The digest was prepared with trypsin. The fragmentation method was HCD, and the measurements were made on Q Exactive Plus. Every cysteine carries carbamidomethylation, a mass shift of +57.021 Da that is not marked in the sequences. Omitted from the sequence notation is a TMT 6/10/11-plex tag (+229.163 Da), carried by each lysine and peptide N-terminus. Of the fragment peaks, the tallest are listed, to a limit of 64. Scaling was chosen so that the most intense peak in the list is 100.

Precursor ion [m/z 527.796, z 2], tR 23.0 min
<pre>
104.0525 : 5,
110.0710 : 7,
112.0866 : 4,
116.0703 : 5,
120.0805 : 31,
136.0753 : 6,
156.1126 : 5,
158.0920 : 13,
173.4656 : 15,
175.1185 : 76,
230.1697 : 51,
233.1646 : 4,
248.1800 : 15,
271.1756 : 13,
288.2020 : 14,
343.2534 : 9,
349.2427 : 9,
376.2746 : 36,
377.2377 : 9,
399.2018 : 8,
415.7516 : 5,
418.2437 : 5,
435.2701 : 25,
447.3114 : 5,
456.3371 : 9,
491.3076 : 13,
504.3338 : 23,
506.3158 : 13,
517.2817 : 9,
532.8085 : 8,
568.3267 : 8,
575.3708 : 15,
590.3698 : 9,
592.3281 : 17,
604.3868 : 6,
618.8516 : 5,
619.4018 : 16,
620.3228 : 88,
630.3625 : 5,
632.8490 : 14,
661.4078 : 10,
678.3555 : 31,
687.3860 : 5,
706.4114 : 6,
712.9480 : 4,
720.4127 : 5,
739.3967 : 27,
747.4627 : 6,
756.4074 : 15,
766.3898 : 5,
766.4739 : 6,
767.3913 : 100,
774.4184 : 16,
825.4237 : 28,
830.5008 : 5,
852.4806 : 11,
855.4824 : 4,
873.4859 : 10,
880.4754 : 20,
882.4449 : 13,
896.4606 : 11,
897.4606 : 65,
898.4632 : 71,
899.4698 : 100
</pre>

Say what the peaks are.
mz,ion
175.12,y1
288.20,y2
435.27,y3
678.36,y6
377.24,b1
620.32,b4
767.39,b5
880.48,b6
158.09,y1-17
271.18,y2-17
418.24,y3-17
349.24,a1
592.33,a4
739.40,a5
852.48,a6
112.09,imm R-17
120.08,imm F
230.17,whole tag

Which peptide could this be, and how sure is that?
FGGEFIR [90%]

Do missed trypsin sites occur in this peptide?
Missed sites: 0.

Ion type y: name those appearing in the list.
y1, y2, y3 and y6.

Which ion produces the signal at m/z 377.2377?
m/z 377.2377 corresponds to b1, i.e. the first residue (F), charge 1+.

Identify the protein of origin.
ATP-dependent DNA helicase II subunit 1 (CTHT_0032510, G0S575, Chaetomium thermophilum), residues 345 to 351.